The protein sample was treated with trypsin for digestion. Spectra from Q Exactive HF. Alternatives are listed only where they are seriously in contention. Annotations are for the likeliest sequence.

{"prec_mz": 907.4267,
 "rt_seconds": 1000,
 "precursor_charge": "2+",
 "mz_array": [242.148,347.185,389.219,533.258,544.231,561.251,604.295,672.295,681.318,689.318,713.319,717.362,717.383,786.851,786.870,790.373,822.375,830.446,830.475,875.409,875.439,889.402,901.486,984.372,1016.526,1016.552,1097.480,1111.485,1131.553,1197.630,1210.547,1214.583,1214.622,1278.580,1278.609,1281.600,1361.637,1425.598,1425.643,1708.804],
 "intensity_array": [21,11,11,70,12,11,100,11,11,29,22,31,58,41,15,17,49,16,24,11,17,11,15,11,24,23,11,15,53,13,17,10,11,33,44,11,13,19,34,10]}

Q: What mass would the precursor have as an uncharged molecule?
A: The m/z less the proton mass (1.00728), all multiplied by 2, is 1812.839 Da.

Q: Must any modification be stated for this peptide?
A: Yes, list oxidation on M5 and oxidation on M6.

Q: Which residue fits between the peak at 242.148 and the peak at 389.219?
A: The step is 147.071; phenylalanine (F) has residue mass 147.068 and matches it.

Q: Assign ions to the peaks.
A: 242.148: b3, 389.219: b4, 533.258: y5, 604.295: y6, 681.318: y13-CH4SO++, 713.319: y13++, 717.383: y7, 786.851: y14++, 790.373: y15-CH4SO++, 822.375: y15++, 830.475: y8, 901.486: y9, 984.372: b9, 1016.526: y10, 1097.480: b10, 1131.553: y11, 1210.547: b11, 1278.580: y12, 1281.600: b12, 1361.637: y13-CH4SO, 1425.643: y13

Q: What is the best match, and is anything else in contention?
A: AVAFM(ox)M(ox)DDALLAGEEAK
Confidence: 0.99

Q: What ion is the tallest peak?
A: It is y6 at m/z 604.295: the last 6 residues (AGEEAK), charge 1+.

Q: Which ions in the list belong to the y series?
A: y5, y6, y7, y8, y9, y10, y11, y12, y13, y14 and y15.

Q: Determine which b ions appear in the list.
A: b3, b4, b9, b10, b11 and b12.